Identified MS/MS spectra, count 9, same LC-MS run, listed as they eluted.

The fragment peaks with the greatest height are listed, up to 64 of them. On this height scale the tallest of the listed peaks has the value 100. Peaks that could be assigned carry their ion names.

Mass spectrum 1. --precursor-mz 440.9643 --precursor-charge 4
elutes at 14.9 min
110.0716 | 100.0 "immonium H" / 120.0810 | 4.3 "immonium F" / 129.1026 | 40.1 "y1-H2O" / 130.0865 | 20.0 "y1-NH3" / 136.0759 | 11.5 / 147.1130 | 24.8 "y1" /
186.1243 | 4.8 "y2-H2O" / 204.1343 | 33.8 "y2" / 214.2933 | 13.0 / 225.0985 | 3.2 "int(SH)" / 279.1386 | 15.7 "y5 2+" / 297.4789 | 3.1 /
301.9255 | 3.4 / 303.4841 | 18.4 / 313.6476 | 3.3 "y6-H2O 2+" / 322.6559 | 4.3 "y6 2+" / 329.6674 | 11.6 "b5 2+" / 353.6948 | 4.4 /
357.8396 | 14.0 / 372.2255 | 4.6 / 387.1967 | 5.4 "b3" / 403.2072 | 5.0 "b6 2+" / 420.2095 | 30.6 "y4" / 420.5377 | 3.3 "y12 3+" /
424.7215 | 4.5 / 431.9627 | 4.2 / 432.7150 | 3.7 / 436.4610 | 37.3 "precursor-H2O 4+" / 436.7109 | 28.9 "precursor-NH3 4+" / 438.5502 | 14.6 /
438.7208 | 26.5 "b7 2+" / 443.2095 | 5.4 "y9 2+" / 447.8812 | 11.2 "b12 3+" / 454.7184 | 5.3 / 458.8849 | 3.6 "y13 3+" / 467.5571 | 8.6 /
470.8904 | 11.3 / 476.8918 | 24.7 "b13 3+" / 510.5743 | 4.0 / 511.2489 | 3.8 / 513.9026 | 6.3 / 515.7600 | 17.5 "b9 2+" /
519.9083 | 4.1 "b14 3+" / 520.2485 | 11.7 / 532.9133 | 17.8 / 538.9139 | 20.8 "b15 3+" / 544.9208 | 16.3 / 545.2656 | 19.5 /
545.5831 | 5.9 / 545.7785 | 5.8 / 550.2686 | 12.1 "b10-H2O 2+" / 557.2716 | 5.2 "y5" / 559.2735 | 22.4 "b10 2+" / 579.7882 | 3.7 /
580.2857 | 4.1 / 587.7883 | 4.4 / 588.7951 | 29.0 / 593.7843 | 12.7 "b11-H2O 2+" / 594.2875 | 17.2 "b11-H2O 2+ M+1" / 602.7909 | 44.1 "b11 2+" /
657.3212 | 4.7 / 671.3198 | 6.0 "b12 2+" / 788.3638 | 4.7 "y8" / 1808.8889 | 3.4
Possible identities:
1. RTEDRFAPGSSHSEGK 99%
PTMs: none | Molecular formula: C72H113N25O27 | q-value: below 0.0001 | Observed mass: 1759.828 Da

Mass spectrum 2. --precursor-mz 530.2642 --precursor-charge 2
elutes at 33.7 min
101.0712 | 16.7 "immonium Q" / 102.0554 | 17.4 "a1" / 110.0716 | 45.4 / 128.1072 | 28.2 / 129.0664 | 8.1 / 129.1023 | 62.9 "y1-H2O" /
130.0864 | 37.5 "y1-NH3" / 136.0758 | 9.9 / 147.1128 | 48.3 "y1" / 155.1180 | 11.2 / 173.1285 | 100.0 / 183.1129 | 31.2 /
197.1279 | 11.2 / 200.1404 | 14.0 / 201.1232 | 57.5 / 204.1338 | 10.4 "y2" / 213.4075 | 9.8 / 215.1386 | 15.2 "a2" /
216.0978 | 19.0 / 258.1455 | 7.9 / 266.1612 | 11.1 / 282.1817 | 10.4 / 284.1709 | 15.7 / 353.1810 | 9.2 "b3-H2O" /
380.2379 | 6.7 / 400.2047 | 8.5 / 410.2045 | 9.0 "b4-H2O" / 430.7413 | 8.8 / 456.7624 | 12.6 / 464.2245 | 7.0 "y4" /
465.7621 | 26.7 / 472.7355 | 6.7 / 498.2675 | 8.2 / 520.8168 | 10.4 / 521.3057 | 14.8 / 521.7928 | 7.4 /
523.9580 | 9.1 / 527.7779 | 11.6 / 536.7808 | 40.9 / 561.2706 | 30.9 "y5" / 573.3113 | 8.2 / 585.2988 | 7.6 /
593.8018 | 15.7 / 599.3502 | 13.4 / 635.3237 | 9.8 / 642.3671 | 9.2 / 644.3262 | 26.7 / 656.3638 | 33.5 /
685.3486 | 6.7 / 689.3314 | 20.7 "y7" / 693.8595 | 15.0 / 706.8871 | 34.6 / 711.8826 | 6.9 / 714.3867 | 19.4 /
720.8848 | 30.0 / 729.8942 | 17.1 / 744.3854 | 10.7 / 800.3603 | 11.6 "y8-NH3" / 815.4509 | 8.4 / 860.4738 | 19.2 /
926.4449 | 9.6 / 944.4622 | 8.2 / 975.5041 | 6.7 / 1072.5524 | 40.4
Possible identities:
1. ELQGAPMEGK 99%
PTMs: none | Molecular formula: C44H74N12O16S | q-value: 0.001 | Observed mass: 1058.514 Da

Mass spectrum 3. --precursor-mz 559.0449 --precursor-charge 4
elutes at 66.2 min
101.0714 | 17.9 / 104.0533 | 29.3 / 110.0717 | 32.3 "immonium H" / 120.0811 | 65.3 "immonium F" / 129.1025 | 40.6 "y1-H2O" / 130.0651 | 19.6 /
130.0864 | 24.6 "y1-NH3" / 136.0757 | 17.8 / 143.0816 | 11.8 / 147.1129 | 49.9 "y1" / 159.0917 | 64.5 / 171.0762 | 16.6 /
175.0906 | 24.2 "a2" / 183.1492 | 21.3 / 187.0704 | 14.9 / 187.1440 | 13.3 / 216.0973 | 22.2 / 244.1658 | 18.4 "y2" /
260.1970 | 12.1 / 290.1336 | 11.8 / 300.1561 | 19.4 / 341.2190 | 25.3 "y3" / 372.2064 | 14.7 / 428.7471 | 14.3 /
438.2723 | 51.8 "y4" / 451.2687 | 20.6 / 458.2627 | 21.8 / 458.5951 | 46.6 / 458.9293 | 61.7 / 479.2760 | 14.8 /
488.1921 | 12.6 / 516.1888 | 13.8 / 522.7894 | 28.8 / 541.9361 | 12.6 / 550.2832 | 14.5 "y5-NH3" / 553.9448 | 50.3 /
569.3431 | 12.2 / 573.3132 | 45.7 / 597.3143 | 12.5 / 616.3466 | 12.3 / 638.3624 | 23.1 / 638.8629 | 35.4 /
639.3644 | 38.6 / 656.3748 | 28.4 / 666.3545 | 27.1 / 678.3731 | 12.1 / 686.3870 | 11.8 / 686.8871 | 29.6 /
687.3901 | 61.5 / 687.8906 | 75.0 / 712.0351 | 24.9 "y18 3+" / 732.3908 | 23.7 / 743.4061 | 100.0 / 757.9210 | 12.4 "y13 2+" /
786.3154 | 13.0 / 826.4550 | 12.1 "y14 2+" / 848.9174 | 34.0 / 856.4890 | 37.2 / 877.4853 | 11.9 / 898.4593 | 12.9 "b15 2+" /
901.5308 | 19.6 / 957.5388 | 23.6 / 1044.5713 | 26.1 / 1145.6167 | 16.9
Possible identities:
1. VCIEHHTFFRLVSPEPPPK 90%
PTMs: none | Molecular formula: C104H157N27O26S | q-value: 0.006 | Observed mass: 2232.150 Da
Likely also present: QSMWTSTISSHLATK (3+), giving b2 216.0973, y5 569.3431, y6 656.3748, y7 743.4061, y8 856.4890, y9 957.5388, y10 1044.5713, y11 1145.6167

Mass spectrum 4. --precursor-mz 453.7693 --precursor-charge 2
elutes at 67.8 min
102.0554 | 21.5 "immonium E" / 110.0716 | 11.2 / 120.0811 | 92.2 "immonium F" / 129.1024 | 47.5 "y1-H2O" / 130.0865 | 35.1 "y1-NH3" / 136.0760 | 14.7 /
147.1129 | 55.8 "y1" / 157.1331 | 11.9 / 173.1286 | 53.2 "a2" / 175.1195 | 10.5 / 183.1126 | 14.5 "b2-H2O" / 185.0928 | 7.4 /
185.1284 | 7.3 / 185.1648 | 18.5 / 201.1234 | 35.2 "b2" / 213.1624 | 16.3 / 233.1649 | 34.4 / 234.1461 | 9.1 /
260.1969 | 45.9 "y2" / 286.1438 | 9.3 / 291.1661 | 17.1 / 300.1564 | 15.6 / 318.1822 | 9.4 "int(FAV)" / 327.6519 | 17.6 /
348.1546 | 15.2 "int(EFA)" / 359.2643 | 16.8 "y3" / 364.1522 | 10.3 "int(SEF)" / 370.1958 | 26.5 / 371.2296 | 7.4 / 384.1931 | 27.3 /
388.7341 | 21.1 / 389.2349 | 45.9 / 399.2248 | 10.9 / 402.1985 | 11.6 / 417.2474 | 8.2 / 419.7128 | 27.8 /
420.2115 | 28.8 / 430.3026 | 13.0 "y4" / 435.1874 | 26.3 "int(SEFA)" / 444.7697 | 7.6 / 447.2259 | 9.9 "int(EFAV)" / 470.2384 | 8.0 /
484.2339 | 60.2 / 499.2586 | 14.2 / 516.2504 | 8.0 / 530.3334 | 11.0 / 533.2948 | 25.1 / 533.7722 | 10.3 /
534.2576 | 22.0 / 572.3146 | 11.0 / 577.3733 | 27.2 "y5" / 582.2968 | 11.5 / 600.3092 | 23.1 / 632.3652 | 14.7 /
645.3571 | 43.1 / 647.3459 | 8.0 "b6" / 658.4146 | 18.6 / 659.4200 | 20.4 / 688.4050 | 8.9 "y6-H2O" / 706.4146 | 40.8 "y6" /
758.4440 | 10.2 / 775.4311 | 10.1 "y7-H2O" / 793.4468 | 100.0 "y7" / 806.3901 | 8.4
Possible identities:
1. LSEFAVLK 99%
PTMs: none | Molecular formula: C43H71N9O12 | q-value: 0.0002 | Observed mass: 905.524 Da

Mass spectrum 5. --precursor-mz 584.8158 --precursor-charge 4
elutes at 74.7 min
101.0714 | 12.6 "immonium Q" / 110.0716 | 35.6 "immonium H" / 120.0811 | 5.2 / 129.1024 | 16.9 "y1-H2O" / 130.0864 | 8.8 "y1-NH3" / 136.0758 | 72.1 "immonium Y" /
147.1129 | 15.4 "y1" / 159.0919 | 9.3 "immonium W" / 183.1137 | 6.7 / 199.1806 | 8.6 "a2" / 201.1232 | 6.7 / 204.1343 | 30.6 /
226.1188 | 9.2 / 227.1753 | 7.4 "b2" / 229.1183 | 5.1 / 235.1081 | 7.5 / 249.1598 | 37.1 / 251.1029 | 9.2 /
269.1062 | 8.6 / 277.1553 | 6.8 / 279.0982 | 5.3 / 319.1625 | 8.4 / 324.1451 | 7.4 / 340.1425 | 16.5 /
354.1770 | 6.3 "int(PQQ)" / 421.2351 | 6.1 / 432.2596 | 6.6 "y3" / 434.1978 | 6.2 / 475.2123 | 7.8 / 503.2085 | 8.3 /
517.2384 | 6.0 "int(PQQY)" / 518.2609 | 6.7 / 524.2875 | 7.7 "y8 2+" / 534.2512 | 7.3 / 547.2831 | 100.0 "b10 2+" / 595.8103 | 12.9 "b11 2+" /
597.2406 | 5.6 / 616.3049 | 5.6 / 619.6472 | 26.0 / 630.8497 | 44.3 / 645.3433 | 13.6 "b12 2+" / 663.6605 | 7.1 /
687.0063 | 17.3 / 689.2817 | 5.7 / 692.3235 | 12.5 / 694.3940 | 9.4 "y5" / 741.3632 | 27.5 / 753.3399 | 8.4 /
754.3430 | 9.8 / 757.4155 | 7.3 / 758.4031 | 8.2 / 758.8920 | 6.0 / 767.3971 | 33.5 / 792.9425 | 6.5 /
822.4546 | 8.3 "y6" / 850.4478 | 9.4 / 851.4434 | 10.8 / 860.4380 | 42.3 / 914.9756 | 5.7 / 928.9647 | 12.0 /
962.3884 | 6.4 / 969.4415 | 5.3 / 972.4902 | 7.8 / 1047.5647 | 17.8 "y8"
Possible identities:
1. LLLHCEGRGNPVPQQYVWVK 90%
PTMs: none | Molecular formula: C107H166N30O27S | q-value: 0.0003 | Observed mass: 2335.234 Da

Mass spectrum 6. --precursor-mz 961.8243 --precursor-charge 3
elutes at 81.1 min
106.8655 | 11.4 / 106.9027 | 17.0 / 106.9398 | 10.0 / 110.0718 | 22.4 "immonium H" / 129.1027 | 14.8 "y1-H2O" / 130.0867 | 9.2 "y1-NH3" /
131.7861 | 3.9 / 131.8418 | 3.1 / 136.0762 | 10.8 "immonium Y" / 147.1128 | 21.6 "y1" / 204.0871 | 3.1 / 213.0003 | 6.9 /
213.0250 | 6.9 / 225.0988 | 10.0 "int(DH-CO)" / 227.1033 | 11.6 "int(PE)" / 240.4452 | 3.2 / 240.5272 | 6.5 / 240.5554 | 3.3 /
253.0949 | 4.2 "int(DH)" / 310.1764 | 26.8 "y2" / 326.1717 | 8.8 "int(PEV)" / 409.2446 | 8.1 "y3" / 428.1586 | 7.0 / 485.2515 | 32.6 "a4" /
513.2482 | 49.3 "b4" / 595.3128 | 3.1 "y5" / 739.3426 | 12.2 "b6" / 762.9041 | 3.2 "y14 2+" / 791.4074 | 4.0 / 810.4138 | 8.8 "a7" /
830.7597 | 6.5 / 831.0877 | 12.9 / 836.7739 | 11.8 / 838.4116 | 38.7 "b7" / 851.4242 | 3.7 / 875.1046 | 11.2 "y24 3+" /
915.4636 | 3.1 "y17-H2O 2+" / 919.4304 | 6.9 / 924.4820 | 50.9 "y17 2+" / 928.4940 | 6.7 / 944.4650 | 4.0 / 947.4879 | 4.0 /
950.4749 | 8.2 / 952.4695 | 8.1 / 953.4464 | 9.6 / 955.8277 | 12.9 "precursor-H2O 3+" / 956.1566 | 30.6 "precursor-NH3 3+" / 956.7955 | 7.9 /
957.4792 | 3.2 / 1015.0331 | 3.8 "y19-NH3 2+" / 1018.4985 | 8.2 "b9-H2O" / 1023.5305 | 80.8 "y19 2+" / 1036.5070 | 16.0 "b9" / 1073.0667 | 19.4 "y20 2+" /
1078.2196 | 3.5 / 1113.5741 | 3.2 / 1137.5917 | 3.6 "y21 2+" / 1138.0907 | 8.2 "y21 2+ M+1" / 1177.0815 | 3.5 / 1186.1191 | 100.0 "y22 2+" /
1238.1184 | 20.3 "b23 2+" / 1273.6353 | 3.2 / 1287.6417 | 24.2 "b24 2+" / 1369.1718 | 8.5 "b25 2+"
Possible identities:
1. LFDHPEVPTPPESASVSRLTQGEVYK 90%
PTMs: none | Molecular formula: C129H199N33O42 | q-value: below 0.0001 | Observed mass: 2882.451 Da

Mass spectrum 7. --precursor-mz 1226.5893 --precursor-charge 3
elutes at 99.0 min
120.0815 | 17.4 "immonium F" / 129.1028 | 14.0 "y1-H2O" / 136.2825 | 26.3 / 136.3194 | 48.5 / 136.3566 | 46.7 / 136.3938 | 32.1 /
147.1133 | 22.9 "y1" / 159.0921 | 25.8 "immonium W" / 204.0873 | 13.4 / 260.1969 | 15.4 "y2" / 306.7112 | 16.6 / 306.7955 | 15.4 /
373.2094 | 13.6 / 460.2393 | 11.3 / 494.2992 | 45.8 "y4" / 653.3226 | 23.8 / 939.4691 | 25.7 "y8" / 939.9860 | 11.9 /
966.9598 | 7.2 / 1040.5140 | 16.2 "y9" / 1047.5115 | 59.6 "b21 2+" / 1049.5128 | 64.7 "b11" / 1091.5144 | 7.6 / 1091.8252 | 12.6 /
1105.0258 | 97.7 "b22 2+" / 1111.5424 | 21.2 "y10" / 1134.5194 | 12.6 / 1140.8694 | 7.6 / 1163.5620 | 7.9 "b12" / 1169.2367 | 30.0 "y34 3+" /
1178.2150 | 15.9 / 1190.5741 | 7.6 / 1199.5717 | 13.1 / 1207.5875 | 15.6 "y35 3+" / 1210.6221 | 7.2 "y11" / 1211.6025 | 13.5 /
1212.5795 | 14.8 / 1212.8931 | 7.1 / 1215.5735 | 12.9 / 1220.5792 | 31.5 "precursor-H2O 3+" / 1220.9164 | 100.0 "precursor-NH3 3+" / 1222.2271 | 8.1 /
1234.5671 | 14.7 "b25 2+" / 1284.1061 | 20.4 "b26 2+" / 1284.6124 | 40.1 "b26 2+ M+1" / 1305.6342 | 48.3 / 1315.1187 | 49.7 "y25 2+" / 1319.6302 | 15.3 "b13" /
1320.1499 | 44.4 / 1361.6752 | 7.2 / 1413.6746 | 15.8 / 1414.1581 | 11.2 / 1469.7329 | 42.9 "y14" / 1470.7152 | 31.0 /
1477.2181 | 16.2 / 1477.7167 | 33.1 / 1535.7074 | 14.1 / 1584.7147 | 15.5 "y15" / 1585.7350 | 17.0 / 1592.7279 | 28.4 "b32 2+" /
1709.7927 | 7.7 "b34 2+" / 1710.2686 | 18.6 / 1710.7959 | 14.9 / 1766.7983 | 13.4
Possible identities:
1. GDRAGVLAGHDNRVSCLGVTDDGMAVATGSWDSFLK 90%
PTMs: none | Molecular formula: C155H245N47O53S2 | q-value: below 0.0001 | Observed mass: 3676.746 Da

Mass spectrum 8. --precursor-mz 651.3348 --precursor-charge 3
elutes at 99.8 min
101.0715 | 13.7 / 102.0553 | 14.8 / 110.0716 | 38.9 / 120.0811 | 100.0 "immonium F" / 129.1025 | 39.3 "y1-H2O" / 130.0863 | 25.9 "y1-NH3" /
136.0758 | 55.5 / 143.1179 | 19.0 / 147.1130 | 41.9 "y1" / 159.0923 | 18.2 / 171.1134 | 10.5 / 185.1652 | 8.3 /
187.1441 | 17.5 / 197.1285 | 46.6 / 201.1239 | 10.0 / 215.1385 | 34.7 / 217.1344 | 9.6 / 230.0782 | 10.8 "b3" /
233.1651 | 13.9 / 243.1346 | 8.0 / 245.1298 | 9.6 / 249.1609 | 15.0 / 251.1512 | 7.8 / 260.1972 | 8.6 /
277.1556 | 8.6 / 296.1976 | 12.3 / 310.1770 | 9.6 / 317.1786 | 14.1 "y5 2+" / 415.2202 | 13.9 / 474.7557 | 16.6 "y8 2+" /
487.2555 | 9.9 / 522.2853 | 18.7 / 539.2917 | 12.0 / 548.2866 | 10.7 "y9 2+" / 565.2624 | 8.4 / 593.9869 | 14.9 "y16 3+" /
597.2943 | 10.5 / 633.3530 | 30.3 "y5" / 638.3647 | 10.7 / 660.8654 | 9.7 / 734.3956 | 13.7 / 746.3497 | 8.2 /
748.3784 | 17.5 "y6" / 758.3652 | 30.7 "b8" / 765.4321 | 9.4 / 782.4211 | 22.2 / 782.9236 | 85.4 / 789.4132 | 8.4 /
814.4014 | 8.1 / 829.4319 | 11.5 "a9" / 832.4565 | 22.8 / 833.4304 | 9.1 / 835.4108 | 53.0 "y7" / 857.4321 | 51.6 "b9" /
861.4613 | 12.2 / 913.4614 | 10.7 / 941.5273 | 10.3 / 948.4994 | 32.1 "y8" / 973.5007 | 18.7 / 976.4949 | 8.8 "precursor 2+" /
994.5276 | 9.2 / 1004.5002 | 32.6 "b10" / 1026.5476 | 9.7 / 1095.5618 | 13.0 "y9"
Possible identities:
1. GDGMRGLAVFISDIRNCK 90%
PTMs: none | Molecular formula: C82H138N26O25S2 | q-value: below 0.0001 | Observed mass: 1950.983 Da

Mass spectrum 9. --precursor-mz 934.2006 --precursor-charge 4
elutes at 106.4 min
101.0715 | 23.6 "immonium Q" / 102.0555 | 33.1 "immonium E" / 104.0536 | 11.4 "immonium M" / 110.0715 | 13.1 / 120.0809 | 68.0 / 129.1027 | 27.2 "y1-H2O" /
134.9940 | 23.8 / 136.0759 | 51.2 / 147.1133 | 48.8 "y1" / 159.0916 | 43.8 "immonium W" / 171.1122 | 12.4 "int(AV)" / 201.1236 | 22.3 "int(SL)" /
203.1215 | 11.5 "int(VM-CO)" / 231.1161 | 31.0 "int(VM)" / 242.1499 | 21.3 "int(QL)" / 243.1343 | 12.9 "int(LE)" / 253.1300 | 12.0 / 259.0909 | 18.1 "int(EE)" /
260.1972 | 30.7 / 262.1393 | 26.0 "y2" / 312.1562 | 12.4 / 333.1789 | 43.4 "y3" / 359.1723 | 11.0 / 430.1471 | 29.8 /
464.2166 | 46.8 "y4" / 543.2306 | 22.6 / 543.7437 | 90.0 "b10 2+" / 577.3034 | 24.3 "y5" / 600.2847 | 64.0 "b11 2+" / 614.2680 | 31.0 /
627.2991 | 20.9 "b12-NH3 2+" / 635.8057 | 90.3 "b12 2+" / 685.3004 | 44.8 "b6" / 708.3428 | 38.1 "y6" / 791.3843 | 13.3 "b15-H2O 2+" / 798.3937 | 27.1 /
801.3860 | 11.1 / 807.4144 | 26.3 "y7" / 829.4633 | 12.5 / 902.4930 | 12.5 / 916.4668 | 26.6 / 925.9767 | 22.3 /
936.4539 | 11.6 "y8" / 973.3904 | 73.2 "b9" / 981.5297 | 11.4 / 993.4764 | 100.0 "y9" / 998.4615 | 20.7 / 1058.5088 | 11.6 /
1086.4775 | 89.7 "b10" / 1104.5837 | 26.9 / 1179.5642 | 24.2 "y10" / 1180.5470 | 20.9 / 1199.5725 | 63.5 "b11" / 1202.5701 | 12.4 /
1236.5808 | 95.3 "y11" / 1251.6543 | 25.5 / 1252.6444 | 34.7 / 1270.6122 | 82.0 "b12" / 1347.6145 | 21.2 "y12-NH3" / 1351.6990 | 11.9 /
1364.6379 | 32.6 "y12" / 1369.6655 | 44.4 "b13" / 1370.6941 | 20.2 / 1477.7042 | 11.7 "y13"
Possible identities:
1. (+42.01)-AEGDNRSSNLLAVETASLEEQLQGWGEVMLMADK 99%
PTMs: acetylation on the N-terminus | Molecular formula: C157H253N43O58S2 | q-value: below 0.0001 | Observed mass: 3732.773 Da

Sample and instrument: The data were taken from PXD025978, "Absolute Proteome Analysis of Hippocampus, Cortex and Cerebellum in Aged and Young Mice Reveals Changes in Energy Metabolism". Sample: Mus musculus. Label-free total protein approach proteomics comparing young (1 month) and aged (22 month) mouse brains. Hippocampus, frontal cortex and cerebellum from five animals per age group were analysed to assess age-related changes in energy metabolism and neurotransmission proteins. Recorded for this sample: strain: C57BL/10J; extract: SDS lysate, MED FASP LysC and trypsin digest. The protease used was trypsin. Setup: Q Exactive HF, HCD.